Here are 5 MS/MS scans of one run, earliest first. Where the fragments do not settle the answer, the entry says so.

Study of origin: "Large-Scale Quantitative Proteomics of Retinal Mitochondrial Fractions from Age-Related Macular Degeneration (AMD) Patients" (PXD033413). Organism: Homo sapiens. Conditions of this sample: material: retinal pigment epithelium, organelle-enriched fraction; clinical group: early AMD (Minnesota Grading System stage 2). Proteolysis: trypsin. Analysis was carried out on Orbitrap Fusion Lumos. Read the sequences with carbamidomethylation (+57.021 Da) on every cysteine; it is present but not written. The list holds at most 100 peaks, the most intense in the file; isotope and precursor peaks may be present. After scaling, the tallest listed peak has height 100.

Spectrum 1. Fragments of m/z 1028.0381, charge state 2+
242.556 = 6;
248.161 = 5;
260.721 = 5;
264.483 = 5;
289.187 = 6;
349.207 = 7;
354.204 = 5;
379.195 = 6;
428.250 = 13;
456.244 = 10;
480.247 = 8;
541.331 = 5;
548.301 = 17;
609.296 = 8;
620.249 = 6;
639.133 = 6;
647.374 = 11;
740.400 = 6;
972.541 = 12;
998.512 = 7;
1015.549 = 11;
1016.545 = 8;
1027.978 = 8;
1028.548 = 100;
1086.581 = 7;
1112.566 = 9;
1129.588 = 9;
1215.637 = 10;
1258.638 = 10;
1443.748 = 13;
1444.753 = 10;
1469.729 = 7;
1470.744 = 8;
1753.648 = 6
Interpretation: GVEGLIDIENPNR(+0.98)VAQTTK
ID confidence: fairly confident
Order not fixed by the main ion series: G1-L5, I6-I8, P11-R13, A15-Q16, T18-K19
Marked peaks:
548.301  y5
428.250  a5
1015.549  y9
647.374  y6
456.244  b5
1258.638  y11
1129.588  y10
1112.566  y10-NH3
1016.545  y9 iso1
1470.744  y13-NH3 iso1
998.512  y9-NH3
349.207  y3
1469.729  y13-NH3
248.161  y2

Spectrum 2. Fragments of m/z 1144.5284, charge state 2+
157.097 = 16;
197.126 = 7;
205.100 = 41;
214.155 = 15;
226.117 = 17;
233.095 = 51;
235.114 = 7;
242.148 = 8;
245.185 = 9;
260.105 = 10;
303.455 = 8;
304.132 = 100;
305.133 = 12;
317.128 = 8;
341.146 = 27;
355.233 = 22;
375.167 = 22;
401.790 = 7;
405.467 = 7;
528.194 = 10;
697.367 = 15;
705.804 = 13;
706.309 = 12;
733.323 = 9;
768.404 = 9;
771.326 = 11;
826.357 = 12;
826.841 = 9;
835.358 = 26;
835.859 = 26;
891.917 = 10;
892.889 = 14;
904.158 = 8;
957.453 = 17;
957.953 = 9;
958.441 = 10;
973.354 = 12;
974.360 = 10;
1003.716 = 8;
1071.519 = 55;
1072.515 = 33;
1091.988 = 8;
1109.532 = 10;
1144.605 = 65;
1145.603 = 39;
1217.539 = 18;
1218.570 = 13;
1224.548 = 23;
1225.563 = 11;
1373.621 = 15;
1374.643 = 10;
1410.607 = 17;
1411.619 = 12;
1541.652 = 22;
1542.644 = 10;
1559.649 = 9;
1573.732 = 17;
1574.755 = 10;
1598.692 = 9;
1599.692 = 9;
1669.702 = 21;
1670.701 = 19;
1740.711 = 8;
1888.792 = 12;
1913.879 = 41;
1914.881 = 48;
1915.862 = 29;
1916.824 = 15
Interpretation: TMAAPQDSLRPGEEDEGMQLL
ID confidence: fairly confident
Order not fixed by the main ion series: T1-M2, P5-D7, S8-L9, P11-D15, E16-G17, M18-Q19
Marked peaks:
304.132  b3
1071.519  b10
233.095  b2
1914.881  y17 iso1
205.100  a2
1913.879  y17
1072.515  b10 iso1
341.146  int(PQD)
355.233  y3-H2O
375.167  b4
1217.539  y11
957.453  y17^2+
1573.732  y14
226.117  int(PQ)
214.155  int(QL-CO)
1373.621  y12
892.889  b17^2+
305.133  b3 iso1
528.194  int(PGEED)
260.105  int(MQ)
1599.692  b15 iso1
245.185  y2
957.953  y17^2+ iso1
1598.692  b15
733.323  b14-H2O^2+
317.128  int(GMQ)
242.148  int(QL)

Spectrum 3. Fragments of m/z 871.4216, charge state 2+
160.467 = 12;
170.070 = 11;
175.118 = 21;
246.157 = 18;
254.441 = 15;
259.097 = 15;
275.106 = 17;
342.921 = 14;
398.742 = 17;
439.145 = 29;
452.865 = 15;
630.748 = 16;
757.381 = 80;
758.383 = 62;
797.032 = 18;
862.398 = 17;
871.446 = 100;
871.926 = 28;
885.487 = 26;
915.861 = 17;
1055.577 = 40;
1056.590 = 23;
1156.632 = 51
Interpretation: MFCFTGLKPEQVER
ID confidence: fairly confident
Order not fixed by the main ion series: M1-C3, G6-K8, P9-E13
Marked peaks:
757.381  y6
758.383  y6 iso1
1156.632  y10
1055.577  y9
439.145  b3
1056.590  y9 iso1
175.118  y1

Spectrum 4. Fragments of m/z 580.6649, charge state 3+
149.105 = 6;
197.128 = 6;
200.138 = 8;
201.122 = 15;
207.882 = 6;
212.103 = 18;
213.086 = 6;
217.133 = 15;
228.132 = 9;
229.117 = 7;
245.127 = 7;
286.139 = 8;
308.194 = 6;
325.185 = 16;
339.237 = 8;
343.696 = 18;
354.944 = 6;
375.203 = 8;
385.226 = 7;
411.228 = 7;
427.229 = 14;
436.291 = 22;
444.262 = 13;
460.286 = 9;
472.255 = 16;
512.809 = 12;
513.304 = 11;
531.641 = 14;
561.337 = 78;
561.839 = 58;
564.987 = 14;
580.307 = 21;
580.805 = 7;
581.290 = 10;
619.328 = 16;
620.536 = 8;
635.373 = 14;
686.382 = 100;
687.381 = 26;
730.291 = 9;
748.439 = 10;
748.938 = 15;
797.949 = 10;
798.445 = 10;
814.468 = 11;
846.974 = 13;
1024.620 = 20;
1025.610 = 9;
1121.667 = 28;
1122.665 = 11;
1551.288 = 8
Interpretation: FPNLFPPLKPETVAR(+14.02)
ID confidence: leaning
Could also be: FPNLFPPLKPE(+14.02)TVAR (doubtful)
The site of the modification is ambiguous.
Marked peaks under the best match:
686.382  y6
561.337  y10^2+
561.839  y10^2+ iso1
1121.667  y10
687.381  y6 iso1
436.291  int(PPLK)
1024.620  y9
343.696  y6^2+
212.103  int(PN)
619.328  b5
325.185  int(PNL)
472.255  b4
201.122  int(TV)
217.133  a2
748.938  y13^2+ iso1
531.641  y14^3+
444.262  a4
512.809  y9^2+
1122.665  y10 iso1
814.468  y7
748.439  y13^2+
460.286  y4
228.132  int(NL)
200.138  int(NL-CO)
375.203  int(NLF)
339.237  int(PLK)
245.127  b2
308.194  int(PPL)

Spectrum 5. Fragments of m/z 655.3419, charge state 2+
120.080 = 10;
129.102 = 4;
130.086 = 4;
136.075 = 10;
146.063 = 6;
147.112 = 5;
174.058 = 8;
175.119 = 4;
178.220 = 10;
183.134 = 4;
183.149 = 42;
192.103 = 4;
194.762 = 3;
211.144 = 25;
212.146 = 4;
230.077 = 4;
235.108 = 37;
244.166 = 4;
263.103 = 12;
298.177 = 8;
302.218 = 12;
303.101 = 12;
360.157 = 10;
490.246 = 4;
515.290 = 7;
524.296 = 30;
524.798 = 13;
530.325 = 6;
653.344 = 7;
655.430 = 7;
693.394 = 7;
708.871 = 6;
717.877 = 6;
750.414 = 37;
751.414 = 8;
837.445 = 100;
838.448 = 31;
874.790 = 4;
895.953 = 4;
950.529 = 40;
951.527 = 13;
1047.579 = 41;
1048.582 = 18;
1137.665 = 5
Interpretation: DFPLSGYVE(+14.02)LR
ID confidence: tentative
Could also be: DFPLSGYVELR(+14.02) (doubtful)
The site of the modification is ambiguous.
Marked peaks under the best match:
837.445  y7
183.149  int(PL-CO)
1047.579  y9
950.529  y8
750.414  y6
235.108  a2
838.448  y7 iso1
524.296  y9^2+
211.144  int(PL)
1048.582  y9 iso1
951.527  y8 iso1
524.798  y9^2+ iso1
263.103  b2
120.080  imm(F)
136.075  imm(Y)
360.157  b3
751.414  y6 iso1
298.177  int(PLS)
693.394  y5
515.290  y9-H2O^2+
530.325  y4
175.119  y1
212.146  int(PL) iso1